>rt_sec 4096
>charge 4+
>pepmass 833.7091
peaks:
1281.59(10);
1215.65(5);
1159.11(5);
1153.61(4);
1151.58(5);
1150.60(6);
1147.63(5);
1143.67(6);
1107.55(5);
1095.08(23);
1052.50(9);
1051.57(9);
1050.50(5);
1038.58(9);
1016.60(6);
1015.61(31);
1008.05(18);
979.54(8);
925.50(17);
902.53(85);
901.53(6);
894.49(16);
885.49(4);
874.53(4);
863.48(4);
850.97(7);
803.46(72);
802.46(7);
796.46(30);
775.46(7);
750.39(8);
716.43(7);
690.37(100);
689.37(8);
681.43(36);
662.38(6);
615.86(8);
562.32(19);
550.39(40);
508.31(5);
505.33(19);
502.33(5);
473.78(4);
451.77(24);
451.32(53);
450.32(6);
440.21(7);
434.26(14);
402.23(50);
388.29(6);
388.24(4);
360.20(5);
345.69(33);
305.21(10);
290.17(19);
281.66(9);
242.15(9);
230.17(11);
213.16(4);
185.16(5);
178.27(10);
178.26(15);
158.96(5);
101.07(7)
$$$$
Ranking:
1) (tmtpro)-EQQIVIQSSGGLSK(tmtpro)DDIEN(deam)MVK(tmtpro) 0.99
Modifications: a TMTpro tag on the N-terminus, a TMTpro tag on K14, deamidation on N19 and a TMTpro tag on K22 | Molecular formula: C125[13C]21H246N30[15N]6O48S | Monoisotopic mass: 3330.8163 Da | Intensity explained: 68% | Cleavages seen: 19 of 21 | Protein: Stress-70 protein, mitochondrial (Hspa9, P38647) | Protein positions: 542-563 | Neutral mass: 3330.807 Da | Residues the ladder does not order: G11-L12, K14-D15
What each peak is: 101.07 immonium Q | 185.16 internal-IV-CO | 213.16 internal-IV | 242.15 internal-QI | 305.21 whole tag | 434.26 b1 | 451.32 y1 | 550.39 y2 | 562.32 b2 | 662.38 a3 | 681.43 y3 | 690.37 b3 | 750.39 internal-SK(tmtpro)DD | 775.46 a4 | 796.46 y4 | 803.46 b4 | 850.97 y9++ | 874.53 a5 | 894.49 y10++ | 902.53 b5 | 925.50 y5 | 979.54 y12++ | 1008.05 y13++ | 1015.61 b6 | 1038.58 y6 | 1051.57 y14++ | 1095.08 y15++ | 1143.67 b7 | 1147.63 b16++ | 1150.60 y16-NH3++ | 1153.61 y7 | 1159.11 y16++ | 1215.65 y17++

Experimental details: Species of origin: Mus musculus. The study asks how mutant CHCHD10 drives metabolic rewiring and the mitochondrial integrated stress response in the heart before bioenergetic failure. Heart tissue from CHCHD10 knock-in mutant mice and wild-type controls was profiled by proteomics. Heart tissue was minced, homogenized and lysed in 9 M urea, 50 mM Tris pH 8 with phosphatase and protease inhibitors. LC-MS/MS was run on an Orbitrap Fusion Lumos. The sample: material: heart. Protease for the digest: trypsin. Fragmentation was carried out by HCD, with Orbitrap Fusion Lumos as the instrument.